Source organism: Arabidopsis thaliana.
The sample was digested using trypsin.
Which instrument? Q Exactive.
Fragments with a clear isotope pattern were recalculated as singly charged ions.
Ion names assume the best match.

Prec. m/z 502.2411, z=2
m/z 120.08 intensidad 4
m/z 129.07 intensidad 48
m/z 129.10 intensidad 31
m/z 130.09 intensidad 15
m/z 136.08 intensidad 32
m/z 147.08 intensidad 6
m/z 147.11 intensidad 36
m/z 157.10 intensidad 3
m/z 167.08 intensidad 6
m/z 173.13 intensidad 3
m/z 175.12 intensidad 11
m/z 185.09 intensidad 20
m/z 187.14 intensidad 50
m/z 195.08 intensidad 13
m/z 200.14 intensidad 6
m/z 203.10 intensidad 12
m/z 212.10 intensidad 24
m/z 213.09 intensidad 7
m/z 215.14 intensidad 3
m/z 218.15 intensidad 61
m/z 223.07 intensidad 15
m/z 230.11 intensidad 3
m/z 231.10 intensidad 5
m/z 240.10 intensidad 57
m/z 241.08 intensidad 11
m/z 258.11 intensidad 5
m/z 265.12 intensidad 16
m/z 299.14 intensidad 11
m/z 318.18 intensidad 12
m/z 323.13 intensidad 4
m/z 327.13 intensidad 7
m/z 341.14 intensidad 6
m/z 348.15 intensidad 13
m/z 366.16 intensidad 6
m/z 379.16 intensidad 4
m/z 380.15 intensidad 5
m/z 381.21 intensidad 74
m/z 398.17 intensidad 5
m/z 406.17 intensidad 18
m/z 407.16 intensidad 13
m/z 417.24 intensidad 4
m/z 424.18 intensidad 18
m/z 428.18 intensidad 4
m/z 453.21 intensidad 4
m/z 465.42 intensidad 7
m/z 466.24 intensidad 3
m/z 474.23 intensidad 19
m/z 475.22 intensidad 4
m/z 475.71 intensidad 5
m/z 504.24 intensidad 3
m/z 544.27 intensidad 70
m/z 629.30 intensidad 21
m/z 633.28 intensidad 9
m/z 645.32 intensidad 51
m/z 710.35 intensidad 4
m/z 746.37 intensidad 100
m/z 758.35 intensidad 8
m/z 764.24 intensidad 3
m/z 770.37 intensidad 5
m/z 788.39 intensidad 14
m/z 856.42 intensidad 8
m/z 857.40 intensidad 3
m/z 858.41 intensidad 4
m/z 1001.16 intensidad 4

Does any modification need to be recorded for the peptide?
The answer is no.

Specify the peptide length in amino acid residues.
The peptide is 8 residues long.

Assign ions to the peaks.
147.11: y1, 218.15: y2, 381.21: y3, 544.27: y4, 645.32: y5, 746.37: y6, 258.11: b2, 129.10: y1-H2O, 130.09: y1-NH3, 200.14: y2-H2O, 856.42: y7-H2O, 857.40: y7-NH3, 240.10: b2-H2O, 241.08: b2-NH3, 341.14: b3-H2O, 230.11: a2, 185.09: internal TT-H2O, 203.10: internal TT, 265.12: internal TY, 299.14: internal YY-CO, 327.13: internal YY, 348.15: internal TTY-H2O, 366.16: internal TTY, 398.17: internal YYA, 428.18: internal TYY, 136.08: immonium Y

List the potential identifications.
- EQTTYYAK [near certain]